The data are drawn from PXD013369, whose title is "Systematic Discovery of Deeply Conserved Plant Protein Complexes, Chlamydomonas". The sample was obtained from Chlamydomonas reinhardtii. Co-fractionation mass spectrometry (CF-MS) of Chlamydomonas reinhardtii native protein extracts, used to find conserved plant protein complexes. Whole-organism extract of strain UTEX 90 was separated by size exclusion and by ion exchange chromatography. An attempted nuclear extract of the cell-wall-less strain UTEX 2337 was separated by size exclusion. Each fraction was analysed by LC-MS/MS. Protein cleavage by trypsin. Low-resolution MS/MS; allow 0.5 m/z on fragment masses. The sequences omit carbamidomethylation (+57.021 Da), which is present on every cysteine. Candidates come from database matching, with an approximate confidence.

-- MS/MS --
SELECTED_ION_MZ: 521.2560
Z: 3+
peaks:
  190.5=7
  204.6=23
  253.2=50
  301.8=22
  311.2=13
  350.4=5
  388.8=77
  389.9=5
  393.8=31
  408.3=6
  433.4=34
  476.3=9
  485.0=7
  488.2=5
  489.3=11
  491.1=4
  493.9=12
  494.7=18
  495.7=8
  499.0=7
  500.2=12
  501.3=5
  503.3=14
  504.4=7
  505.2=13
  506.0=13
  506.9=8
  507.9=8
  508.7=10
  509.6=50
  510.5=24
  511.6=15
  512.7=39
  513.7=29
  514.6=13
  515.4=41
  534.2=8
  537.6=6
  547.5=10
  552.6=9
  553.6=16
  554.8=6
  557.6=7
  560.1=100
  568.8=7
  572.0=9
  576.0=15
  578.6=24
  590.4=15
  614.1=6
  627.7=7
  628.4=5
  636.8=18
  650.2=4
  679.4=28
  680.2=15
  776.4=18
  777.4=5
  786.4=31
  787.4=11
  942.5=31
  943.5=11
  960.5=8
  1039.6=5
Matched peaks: y6 (679.4); y7 (776.4); y7++ (388.8); y9 (960.5); b3 (311.2); b4 (408.3); b4++ (204.6); b5 (505.2); b5++ (253.2); b6++ (301.8); b7++ (350.4); b8 (786.4); b8++ (393.8); y11-H2O++ (568.8); b9-H2O++ (433.4); parent-H2O+++ (515.4); y6 isotope (680.2); y7 isotope (777.4); b8 isotope (787.4)
Putative peptide: RGPPPPPSPGGDM[+15.9949]QR - secure, 99%
Mods: oxidation on M13
Chemical formula: C65H104N22O21S
Calculated monoisotopic mass: 1560.7467 Da
Matched intensity: 40%
Bond coverage: 7 of 14
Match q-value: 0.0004